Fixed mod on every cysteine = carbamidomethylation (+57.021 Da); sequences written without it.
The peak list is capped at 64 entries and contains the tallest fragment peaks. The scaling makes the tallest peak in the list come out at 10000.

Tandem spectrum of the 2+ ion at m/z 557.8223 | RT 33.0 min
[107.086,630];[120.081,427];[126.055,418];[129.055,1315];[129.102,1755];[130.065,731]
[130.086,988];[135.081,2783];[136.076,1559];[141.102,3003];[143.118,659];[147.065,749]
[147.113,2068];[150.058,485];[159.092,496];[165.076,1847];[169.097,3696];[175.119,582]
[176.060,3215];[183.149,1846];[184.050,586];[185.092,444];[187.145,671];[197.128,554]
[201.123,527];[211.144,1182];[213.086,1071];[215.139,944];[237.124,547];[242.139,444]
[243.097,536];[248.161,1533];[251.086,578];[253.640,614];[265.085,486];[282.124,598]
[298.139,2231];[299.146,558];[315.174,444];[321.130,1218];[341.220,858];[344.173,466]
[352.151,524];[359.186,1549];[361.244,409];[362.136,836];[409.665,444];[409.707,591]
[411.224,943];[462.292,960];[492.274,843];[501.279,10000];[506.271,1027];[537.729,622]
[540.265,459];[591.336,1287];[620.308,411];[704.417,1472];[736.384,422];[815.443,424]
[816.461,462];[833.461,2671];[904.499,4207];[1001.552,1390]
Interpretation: IPAEIETLTK
Estimated probability: 99%
Modified residues: none
Molecular formula: C50H87N11O17
Theoretical neutral mass: 1113.6281 Da
Backbone bonds with an ion: 9 of 9
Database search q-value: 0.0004
Taxon: Salmo salar
Observed mass: 1113.630 Da
Cleavage: one end was not made by the enzyme
Stretches of unproven order: none
Assigned peaks: 147.113 is y_1; 248.161 is y_2; 361.244 is y_3; 462.292 is y_4; 591.336 is y_5; 704.417 is y_6; 833.461 is y_7; 904.499 is y_8; 1001.552 is y_9; 501.279 is y_9 2+; 211.144 is b_2; 411.224 is b_4; 129.102 is y_1-H2O; 130.086 is y_1-NH3; 492.274 is y_9-H2O 2+; 736.384 is b_7-H2O; 183.149 is a_2; 141.102 is PA-CO internal; 169.097 is PA internal; 187.145 is TL-CO internal; 197.128 is TL-H2O internal; 215.139 is TL internal; 298.139 is PAE internal; 540.265 is PAEIE internal

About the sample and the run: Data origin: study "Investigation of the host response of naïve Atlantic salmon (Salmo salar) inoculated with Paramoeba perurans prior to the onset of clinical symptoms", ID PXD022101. Organism(s): Salmo salar. Proteolysis: trypsin. Instrument used: Q Exactive. Fragmentation used: HCD.